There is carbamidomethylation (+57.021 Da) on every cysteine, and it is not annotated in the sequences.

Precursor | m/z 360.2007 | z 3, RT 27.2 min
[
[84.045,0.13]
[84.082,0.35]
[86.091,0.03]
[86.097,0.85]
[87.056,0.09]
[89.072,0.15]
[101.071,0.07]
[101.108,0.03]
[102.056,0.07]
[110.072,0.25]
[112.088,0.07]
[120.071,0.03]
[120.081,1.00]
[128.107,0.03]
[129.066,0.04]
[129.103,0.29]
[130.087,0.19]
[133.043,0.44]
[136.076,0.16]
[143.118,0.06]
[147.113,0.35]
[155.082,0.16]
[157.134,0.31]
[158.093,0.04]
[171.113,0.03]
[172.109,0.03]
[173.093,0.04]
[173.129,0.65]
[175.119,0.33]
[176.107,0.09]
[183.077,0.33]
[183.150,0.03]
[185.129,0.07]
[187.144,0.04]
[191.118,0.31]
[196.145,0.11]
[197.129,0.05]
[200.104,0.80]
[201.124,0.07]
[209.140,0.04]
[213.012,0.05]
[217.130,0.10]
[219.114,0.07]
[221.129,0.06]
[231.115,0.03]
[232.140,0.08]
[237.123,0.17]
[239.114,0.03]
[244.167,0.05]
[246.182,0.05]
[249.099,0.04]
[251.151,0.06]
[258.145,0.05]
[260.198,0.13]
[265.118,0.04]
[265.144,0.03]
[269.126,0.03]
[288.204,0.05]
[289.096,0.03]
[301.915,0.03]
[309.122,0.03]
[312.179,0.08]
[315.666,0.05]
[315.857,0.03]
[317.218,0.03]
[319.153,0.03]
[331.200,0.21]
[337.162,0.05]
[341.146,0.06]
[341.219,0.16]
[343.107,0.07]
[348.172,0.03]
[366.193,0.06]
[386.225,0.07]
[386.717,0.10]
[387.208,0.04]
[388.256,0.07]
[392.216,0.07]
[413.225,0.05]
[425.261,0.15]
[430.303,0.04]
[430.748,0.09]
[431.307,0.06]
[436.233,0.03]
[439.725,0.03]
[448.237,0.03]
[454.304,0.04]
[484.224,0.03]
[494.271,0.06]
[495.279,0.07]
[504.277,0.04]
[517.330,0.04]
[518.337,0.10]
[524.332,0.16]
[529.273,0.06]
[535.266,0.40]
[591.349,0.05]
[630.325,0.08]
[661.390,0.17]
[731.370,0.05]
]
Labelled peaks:
175.119 → y1
312.179 → y2
425.261 → y3
524.332 → y4
661.390 → y5
331.200 → y5++
430.748 → y7++
504.277 → y8++
219.114 → b2
158.093 → y1-NH3
386.717 → y6-NH3++
191.118 → a2
337.162 → AQH internal
436.233 → AQHV internal
84.045 → imm Q-NH3
86.097 → imm L/I
101.071 → imm Q
110.072 → imm H
112.088 → imm R-NH3
120.081 → imm F
Top hit: AFAQHVLHR
Probability: 99%
Formula: C49H75N17O11
Theoretical neutral mass: 1077.5832 Da
Matched intensity: 34%
Bond coverage: 7 of 8
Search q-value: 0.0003
Protein match: EGF domain-specific O-linked N-acetylglucosamine transferase (EOGT, Q5NDL2)
Taxon: Homo sapiens
Precursor neutral mass: 1077.580 Da
Another precursor seems to contribute: SLFTTHSSAK [z=3] - y1 147.113, b2 201.124, y4 392.216, y5 529.273, y6 630.325, y7 731.370

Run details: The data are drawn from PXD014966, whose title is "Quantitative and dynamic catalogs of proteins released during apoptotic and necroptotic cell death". Organism of origin: Homo sapiens. Conditions of this sample: time: 7 h; method: label-free. The digesting enzyme was trypsin. Peptides were fragmented with HCD.